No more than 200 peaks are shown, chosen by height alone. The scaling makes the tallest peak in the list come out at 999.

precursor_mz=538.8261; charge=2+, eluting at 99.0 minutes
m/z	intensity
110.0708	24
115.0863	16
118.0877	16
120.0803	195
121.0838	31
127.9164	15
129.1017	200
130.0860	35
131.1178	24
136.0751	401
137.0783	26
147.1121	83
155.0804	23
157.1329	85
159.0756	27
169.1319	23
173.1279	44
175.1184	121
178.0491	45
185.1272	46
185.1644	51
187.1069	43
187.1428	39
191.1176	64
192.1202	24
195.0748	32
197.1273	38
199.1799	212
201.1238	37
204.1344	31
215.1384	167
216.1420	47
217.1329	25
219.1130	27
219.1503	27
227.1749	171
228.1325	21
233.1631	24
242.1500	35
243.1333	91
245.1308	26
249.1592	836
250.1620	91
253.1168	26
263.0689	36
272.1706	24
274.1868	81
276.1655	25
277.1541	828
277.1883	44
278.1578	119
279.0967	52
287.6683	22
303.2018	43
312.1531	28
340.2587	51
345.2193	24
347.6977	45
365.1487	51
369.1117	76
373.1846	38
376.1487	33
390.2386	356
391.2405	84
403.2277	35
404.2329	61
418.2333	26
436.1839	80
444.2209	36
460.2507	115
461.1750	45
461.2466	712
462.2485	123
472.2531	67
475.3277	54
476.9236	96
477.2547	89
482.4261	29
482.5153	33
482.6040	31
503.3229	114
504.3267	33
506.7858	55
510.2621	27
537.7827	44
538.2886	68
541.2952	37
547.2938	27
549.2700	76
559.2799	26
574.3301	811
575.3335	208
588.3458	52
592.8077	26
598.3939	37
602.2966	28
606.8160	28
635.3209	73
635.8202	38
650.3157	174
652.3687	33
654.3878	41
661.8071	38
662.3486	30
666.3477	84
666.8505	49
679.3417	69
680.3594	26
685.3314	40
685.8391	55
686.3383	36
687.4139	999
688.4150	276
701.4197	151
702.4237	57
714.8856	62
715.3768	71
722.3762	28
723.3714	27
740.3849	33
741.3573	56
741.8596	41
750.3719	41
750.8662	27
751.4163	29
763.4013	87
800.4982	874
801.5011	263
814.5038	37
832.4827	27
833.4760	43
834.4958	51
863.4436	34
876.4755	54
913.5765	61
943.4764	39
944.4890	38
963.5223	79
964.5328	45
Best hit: YLILIGQTR
Posterior probability: 0.99
Next best: none
Formula: C50H85N13O13; Calculated mass: 1075.6390 Da; Precursor mass error: -1.2 ppm; Explained intensity: 59%; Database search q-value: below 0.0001; Measured neutral mass: 1075.638 Da; Order not fixed by the main ion series: G6-Q7
Peak identities: 136.0751 is immonium Y, 137.0783 is immonium Y isotope, 175.1184 is y1, 199.1799 is internal LI-CO, 227.1749 is internal LI, 249.1592 is a2, 250.1620 is a2 isotope, 276.1655 is y2, 277.1541 is b2, 278.1578 is b2 isotope, 287.6683 is y5 2+, 340.2587 is internal LIL, 390.2386 is b3, 391.2405 is b3 isotope, 444.2209 is y4-NH3, 461.2466 is y4, 462.2485 is y4 isotope, 475.3277 is a4, 503.3229 is b4, 504.3267 is b4 isotope, 574.3301 is y5, 575.3335 is y5 isotope, 598.3939 is b5-H2O, 687.4139 is y6, 688.4150 is y6 isotope, 800.4982 is y7, 801.5011 is y7 isotope, 913.5765 is y8

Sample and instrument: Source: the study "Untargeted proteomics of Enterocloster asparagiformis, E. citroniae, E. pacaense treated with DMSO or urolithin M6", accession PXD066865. Sample details: material: cell lysate; treatment: vehicle (DMSO); time: 4 h. Digestion protease: trypsin. What were the spectra measured on? Orbitrap Fusion.